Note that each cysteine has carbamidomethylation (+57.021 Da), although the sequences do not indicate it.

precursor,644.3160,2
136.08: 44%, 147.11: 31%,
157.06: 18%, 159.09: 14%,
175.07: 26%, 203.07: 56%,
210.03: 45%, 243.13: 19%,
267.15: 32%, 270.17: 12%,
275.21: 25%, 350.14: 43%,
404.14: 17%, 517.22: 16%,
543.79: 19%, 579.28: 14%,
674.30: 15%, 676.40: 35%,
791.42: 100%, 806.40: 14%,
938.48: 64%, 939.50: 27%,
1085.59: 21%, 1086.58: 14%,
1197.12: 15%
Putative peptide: SDFFDSSNIKK
Conf.: 99%
PTMs: none
Mass error: +2.5 ppm
Bonds covered: 6 of 10
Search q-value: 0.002
Measured neutral mass: 1286.617 Da
Residues whose order the peaks leave open: S1-D2, S6-I9
Ions assigned:
y1: 147.11
a2: 175.07
b2: 203.07
y2: 275.21
b3: 350.14
int(DSSN): 404.14
y6: 676.40
y7: 791.42

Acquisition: The digesting enzyme was trypsin. Spectra were acquired by HCD fragmentation.